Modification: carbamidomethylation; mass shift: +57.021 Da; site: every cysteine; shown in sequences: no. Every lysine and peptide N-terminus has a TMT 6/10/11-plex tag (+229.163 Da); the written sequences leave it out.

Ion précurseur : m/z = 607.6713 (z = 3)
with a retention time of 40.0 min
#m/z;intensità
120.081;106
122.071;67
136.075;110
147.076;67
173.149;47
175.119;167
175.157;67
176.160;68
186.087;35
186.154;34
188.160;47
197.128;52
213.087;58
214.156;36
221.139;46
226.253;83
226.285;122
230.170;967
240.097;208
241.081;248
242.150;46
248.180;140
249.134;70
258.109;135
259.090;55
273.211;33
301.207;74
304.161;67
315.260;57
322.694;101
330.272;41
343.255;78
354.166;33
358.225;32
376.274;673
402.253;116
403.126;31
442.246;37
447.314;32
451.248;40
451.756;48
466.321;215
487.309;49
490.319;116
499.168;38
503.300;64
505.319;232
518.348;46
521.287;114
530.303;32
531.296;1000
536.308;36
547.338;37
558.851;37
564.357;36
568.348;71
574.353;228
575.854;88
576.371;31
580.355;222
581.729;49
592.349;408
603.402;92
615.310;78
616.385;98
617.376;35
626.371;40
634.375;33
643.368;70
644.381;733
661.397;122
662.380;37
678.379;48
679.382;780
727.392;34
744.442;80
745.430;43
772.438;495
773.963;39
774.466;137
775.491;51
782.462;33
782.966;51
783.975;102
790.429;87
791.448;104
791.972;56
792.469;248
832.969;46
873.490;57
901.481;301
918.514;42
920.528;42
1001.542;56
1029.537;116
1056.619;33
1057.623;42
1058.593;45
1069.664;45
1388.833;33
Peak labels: 214.156 internal LQ-CO; 230.170 whole tag; 240.097 internal QE-H2O; 242.150 internal LQ; 258.109 internal QE; 273.211 a1+; 301.207 b1+; 376.274 y1+; 402.253 b2+; 451.756 y6-H2O++; 487.309 y2-H2O+; 503.300 a3+; 505.319 y2+; 531.296 b3+; 592.349 y3+; 616.385 a4+; 626.371 b4-H2O+; 644.381 b4+; 679.382 y4+; 744.442 a5+; 772.438 b5+; 792.469 y5+; 873.490 a6+; 901.481 b6+; 920.528 y6+; 1001.542 a7+; 1029.537 b7+
Candidates, best first:
- ATELQEQLSSEK (99%)
PTMs: only the fixed ones
Chemical formula: C72[13C]8H135N17[15N]2O28
Mass error: -0.7 ppm
Intensity explained: 58%
Protein match: A-kinase anchor protein 9 (AKAP9, Q99996)
Measured neutral mass: 1819.992 Da
Residues the ladder does not order: none

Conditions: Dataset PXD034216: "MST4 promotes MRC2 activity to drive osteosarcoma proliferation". Sample organism: Homo sapiens. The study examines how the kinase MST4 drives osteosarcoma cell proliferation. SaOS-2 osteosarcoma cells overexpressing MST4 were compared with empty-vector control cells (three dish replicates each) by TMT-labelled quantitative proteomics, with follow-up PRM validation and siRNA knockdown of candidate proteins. Recorded for this sample: strain: SaOS-2; material: osteosarcoma cells; tmt mix: MST4 overexpression and empty vector control, three replicates each. Digestion enzyme: trypsin. How were the spectra acquired? On Orbitrap Fusion, using HCD.